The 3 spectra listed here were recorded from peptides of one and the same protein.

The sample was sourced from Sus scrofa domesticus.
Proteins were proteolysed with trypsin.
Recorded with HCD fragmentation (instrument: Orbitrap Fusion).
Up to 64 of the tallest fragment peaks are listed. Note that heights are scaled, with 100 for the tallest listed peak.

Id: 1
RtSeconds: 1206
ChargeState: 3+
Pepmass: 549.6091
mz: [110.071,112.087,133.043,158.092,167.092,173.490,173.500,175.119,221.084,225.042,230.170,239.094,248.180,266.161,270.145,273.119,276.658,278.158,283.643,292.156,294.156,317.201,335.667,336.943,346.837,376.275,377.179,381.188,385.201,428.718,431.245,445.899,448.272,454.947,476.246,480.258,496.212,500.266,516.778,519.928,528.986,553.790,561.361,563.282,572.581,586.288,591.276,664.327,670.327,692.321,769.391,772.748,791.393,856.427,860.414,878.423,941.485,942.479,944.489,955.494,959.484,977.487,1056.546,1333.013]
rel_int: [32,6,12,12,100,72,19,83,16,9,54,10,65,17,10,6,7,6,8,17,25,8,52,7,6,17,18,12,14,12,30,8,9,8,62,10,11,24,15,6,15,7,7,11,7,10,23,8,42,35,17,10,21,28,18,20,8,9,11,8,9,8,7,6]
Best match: (tmt)-SNC(cam)TVSVH(cam)VSDR
How sure: 0.90
Marked peaks: H immonium (110.071) | R-NH3 immonium (112.087) | C(cam) immonium (133.043) | y1-NH3 (158.092) | y1 (175.119) | cleaved tag (230.170) | internal VH(cam)-CO (266.161) | y2-NH3 (273.119) | internal VH(cam) (294.156) | b1 (317.201) | y5²⁺ (335.667) | y3 (377.179) | internal SVH(cam) (381.188) | y6²⁺ (385.201) | y7²⁺ (428.718) | b2 (431.245) | y4 (476.246) | internal VSVH(cam) (480.258) | internal H(cam)VSD (496.212) | a3 (563.282) | b8²⁺ (586.288) | b3 (591.276) | a4 (664.327) | y5 (670.327) | b4 (692.321) | y6 (769.391) | b5 (791.393) | y7 (856.427) | b6-H2O (860.414) | b6 (878.423) | y8 (955.494) | b7-H2O (959.484) | b7 (977.487) | y9 (1056.546)

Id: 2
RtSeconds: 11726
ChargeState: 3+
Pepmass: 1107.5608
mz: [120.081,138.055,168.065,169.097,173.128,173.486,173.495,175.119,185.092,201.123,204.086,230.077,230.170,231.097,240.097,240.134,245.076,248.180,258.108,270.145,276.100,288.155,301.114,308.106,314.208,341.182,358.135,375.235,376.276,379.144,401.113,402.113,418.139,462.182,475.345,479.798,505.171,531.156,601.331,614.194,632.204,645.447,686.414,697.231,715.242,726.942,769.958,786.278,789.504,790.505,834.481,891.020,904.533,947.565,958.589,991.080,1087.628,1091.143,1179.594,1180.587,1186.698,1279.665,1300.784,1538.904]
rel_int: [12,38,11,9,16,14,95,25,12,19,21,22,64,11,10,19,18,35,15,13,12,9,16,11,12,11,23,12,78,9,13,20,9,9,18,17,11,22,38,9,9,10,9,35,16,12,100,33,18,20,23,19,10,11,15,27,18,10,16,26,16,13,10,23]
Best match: NDAGM(ox)QEC(cam)FATVSILEPAAIVEK(tmt)PESIR
How sure: 0.99
Marked peaks: F immonium (120.081) | y1 (175.119) | b2 (230.077) | cleaved tag (230.170) | internal PAA (240.134) | internal TVS-H2O (270.145) | internal AGM(ox) (276.100) | internal TVS (288.155) | b3 (301.114) | internal SIL (314.208) | b4 (358.135) | y3 (375.235) | internal C(cam)FA (379.144) | internal QEC(cam) (418.139) | y6²⁺ (479.798) | b5 (505.171) | y5 (601.331) | y12²⁺ (769.958) | y13²⁺ (834.481) | y14²⁺ (891.020) | y15²⁺ (947.565) | y6 (958.589) | y16²⁺ (991.080) | y7 (1087.628) | y18²⁺ (1091.143) | y8 (1186.698) | y12 (1538.904)

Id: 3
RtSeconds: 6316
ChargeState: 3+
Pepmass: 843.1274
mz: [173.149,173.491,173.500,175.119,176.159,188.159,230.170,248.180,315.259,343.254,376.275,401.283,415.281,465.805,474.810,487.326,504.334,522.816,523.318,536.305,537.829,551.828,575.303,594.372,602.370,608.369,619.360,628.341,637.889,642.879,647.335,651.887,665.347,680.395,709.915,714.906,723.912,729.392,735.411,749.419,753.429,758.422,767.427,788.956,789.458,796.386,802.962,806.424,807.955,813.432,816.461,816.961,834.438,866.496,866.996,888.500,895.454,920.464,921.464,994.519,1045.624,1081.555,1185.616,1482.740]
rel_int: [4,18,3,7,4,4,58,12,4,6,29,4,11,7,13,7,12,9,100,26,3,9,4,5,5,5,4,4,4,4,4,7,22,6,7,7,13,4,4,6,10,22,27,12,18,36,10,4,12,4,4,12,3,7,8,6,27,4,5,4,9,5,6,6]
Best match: (tmt)-LK(tmt)ETN(deam)GLSGSSVVMEC(cam)K(tmt)
How sure: 0.99
Marked peaks: cleaved tag (230.170) | a1 (315.259) | b1 (343.254) | y1 (376.275) | b3²⁺ (415.281) | b4²⁺ (465.805) | b5²⁺ (523.318) | y2 (536.305) | b6²⁺ (551.828) | b7²⁺ (608.369) | b8-H2O²⁺ (642.879) | y3-H2O (647.335) | b8²⁺ (651.887) | y3 (665.347) | b9²⁺ (680.395) | b10-H2O²⁺ (714.906) | b10²⁺ (723.912) | b11-H2O²⁺ (758.422) | b11²⁺ (767.427) | y4 (796.386) | b12-H2O²⁺ (807.955) | b12²⁺ (816.961) | b13²⁺ (866.496) | b13²⁺ iso1 (866.996) | y5 (895.454) | y6 (994.519) | b5 (1045.624) | y7 (1081.555) | y12 (1482.740)

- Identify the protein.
  Titin (A0A480SN35).